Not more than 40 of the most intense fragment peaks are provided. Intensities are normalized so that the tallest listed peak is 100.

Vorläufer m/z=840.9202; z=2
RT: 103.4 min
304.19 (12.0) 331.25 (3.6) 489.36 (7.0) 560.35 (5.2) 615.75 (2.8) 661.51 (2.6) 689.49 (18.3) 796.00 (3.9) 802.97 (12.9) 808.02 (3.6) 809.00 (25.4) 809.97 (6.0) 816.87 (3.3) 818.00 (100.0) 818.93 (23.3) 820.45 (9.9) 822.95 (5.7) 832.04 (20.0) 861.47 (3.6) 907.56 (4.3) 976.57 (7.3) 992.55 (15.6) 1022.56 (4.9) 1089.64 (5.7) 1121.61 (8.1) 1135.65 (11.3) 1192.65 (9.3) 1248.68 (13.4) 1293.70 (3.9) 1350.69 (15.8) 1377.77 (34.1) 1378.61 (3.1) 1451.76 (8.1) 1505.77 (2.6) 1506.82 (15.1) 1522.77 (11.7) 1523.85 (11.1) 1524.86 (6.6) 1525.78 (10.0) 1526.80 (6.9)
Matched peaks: 304.19 [y2] | 861.47 [y7] | 992.55 [y8] | 1121.61 [y9] | 1192.65 [y10] | 1293.70 [y11] | 1350.69 [y12] | 331.25 [b1] | 489.36 [b3] | 560.35 [b4] | 689.49 [b5] | 820.45 [b6] | 907.56 [b7] | 1022.56 [b8] | 1135.65 [b9] | 1248.68 [b10] | 1377.77 [b11] | 1506.82 [b12] | 661.51 [a5] | 832.04 [p-H2O^2] | 1378.61 [b11+i]
Match: [+229.1629]-TGTAEMSS[+27.9949]ILEER 0.80 / [+229.1629]-TGTAEMS[+27.9949]SILEER 0.10
The doubt is over which residue is modified.
Precursor neutral mass: 1679.826 Da

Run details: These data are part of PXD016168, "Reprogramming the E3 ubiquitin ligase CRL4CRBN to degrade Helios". Sample species: Homo sapiens. Urea lysis, reduction/alkylation, methanol/chloroform precipitation, LysC/trypsin digestion, TMT 11-plex labelling, high-pH reversed-phase fractionation into 24 pooled fractions; nanoLC 190 min gradient on Orbitrap Fusion Lumos. Recorded for this sample: run type: fraction series; strain: Jurkat; material: cells; health: T-cell acute lymphoblastic leukemia cell line; time: 4 hours; tmt channels: vehicle (DMSO) x3, ALV1 1 µM, ALV2 1 µM; fraction: 13. Protein cleavage by trypsin. Instrument: Orbitrap Fusion Lumos, CID. Low-resolution MS/MS; allow 0.5 m/z on fragment masses.